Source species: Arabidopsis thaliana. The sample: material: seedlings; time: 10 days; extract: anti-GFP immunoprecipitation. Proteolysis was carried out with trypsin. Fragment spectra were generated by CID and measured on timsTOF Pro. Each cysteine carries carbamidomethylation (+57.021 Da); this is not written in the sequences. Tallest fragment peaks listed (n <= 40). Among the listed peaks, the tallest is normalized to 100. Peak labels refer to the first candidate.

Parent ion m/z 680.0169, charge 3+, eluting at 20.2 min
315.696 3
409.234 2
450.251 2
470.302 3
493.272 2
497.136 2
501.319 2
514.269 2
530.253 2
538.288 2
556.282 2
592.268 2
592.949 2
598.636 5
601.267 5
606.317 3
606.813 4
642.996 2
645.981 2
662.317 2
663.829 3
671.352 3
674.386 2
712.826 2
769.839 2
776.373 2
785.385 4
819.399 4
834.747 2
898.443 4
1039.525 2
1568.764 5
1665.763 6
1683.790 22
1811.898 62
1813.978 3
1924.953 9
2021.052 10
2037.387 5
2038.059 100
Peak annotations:
* 2038.059 = p+
* 1811.898 = y15+
* 1683.790 = y14+
* 1924.953 = y16+
* 1665.763 = y14-H2O+
* 1568.764 = y13+
* 606.317 = y10++
* 315.696 = y5++
* 470.302 = b4+
* 663.829 = y11++
* 776.373 = y13-NH3++
Suggested sequence: LIKDQNDHSDLEEGIRR, 90%
Calculated mass: 2037.0239 Da
Precursor mass error: +2.4 ppm
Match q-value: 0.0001
Observed mass: 2037.029 Da
Order not shown by the fragments: Q5-N6, H8-E12, E13-R17